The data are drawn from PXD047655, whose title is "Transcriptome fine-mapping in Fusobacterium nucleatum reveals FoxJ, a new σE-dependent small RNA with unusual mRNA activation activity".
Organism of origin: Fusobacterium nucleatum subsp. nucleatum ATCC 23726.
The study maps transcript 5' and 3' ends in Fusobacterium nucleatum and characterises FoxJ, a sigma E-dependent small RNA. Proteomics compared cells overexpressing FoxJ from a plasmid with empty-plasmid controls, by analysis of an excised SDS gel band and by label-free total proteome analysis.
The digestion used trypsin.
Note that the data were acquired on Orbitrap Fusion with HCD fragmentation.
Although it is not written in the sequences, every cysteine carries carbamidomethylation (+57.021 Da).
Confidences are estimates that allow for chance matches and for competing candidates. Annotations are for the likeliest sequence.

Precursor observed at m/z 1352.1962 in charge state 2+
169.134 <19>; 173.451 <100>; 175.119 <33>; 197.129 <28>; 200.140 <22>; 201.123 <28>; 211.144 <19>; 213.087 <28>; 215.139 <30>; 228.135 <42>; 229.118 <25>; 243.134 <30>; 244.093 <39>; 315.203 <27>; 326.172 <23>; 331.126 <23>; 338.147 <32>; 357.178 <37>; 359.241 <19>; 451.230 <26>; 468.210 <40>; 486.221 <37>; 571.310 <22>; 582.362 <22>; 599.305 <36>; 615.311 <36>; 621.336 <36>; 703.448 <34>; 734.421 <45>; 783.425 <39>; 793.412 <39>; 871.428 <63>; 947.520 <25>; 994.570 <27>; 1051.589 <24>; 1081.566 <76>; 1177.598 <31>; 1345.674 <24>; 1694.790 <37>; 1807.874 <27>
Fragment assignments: {"y1": 175.119, "a2": 215.139, "b2": 243.134, "internal-LQD": 357.178, "b4-H2O": 468.210, "b4": 486.221, "a5": 571.310, "b5": 599.305, "y6": 703.448, "b7": 783.425, "y8": 947.520, "y15": 1694.790, "y16": 1807.874}
Candidate: ELQDIIAILGMDELSDEDKLTVSR
Match confidence: 90%
Molecular formula: C115H195N29O43S
Theoretical neutral mass: 2702.3684 Da
Precursor mass error: +3.5 ppm
Share of listed intensity explained: 32%
Cleavages seen: 9 of 23
Protein match: ATP synthase subunit beta (atpD, Q8RGE2)
Residues: 370-393